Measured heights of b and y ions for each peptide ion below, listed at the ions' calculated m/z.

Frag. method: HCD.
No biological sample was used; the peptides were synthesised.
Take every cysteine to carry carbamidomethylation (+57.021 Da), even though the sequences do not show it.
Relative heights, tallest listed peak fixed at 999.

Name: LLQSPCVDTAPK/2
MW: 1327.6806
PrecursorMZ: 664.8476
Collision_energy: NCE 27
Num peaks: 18
147.113 20 y(1)
227.175 420 b(2)
244.166 240 y(2)
315.203 60 y(3)
355.234 340 b(3)
416.250 140 y(4)
442.266 190 b(4)
444.218 549 y(8)^2+
487.734 60 y(9)^2+
531.277 160 y(5)
551.763 240 y(10)^2+
608.306 80 y(11)^2+
630.346 50 y(6)
790.376 60 y(7)
887.429 999 y(8)
974.461 809 y(9)
1102.520 310 y(10)
1215.604 20 y(11)

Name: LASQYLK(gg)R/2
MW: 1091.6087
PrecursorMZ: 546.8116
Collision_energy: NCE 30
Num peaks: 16
175.119 180 y(1)
185.128 430 b(2)
272.160 70 b(3)
400.219 70 b(4)
411.235 60 y(5)^2+
417.257 250 y(2)
454.751 310 y(6)^2+
490.270 160 y(7)^2+
530.341 470 y(3)
563.282 40 b(5)
676.366 30 b(6)
693.404 999 y(4)
821.463 390 y(5)
908.495 999 y(6)
918.504 20 b(7)
979.532 320 y(7)

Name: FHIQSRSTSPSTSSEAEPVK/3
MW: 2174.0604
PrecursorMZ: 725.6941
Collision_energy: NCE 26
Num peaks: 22
147.113 67 y(1)
285.135 533 b(2)
343.234 133 y(3)
398.219 200 b(3)
479.249 67 b(8)^2+
522.765 133 b(9)^2+
543.314 67 y(5)
566.280 166 y(11)^2+
609.796 33 y(12)^2+
614.807 67 b(11)^2+
665.331 67 b(12)^2+
708.847 33 b(13)^2+
759.388 100 y(7)
816.884 33 b(15)^2+
825.402 133 y(16)^2+
846.420 133 y(8)
852.403 33 b(16)^2+
889.432 366 y(17)^2+
916.924 133 b(17)^2+
945.974 999 y(18)^2+
1044.522 100 b(9)
1131.553 100 y(11)

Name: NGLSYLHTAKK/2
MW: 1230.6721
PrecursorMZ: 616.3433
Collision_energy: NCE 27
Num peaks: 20
147.113 140 y(1)
172.072 260 b(2)
275.208 90 y(2)
285.156 460 b(3)
346.245 30 y(3)
372.188 90 b(4)
447.293 120 y(4)
474.269 90 y(8)^2+
530.811 210 y(9)^2+
543.291 30 b(10)^2+
559.322 230 y(10)^2+
584.352 180 y(5)
697.436 190 y(6)
785.394 40 b(7)
860.499 270 y(7)
886.442 40 b(8)
947.531 999 y(8)
957.479 40 b(9)
1060.615 80 y(9)
1085.574 130 b(10)

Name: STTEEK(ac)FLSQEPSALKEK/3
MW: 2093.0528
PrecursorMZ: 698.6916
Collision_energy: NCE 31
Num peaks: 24
147.113 60 y(1)
189.087 240 b(2)
276.155 80 y(2)
386.732 370 y(7)^2+
404.250 150 y(3)
517.334 80 y(4)
548.220 20 b(5)
558.798 120 y(10)^2+
588.372 60 y(5)
615.340 60 y(11)^2+
675.404 90 y(6)
688.875 100 y(12)^2+
718.325 90 b(6)
772.456 999 y(7)
773.927 100 y(13)^2+
838.449 160 y(14)^2+
865.394 90 b(7)
901.499 260 y(8)
902.970 120 y(15)^2+
953.494 320 y(16)^2+
1029.557 120 y(9)
1116.589 400 y(10)
1229.674 190 y(11)
1376.742 110 y(12)

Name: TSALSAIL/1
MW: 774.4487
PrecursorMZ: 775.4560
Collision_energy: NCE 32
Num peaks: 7
189.087 113 b(2)
245.186 161 y(2)
260.124 886 b(3)
373.208 370 b(4)
460.240 226 b(5)
531.277 999 b(6)
644.361 177 b(7)

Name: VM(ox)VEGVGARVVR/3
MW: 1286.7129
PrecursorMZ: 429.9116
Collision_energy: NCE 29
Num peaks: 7
175.119 60 y(1)
247.111 110 b(2)
329.211 20 y(6)^2+
407.256 190 y(8)^2+
471.778 300 y(9)^2+
521.312 999 y(10)^2+
594.830 270 y(11)^2+

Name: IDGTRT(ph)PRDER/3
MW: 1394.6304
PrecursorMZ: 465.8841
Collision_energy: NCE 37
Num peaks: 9
175.119 170 y(1)
229.118 30 b(2)
288.148 20 y(4)^2+
304.162 579 y(2)
336.675 999 y(5)^2+
419.188 60 y(3)
543.289 20 b(5)
672.342 20 y(5)
724.303 20 b(6)

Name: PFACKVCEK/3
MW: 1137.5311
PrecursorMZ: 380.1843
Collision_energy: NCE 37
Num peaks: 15
147.113 350 y(1)
245.128 420 b(2)
276.155 260 y(2)
316.166 230 b(3)
332.178 40 y(5)^2+
412.194 180 y(6)^2+
436.186 999 y(3)
447.712 50 y(7)^2+
476.196 50 b(4)
521.246 10 y(8)^2+
535.254 629 y(4)
604.291 20 b(5)
663.349 250 y(5)
823.380 150 y(6)
894.417 100 y(7)

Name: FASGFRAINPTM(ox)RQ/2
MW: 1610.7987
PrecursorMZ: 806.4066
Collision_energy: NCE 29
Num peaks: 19
147.076 299 y(1)
219.113 253 b(2)
303.178 161 y(2)
306.145 69 b(3)
363.166 103 b(4)
369.190 92 b(7)^2+
510.235 46 b(5)
648.313 471 y(5)
666.336 321 b(6)
697.354 80 y(12)^2+
733.372 896 b(13)^2+
737.373 115 b(7)
762.356 368 y(6)
850.457 344 b(8)
875.440 149 y(7)
946.477 207 y(8)
964.500 999 b(9)
1162.600 184 b(11)
1309.636 92 b(12)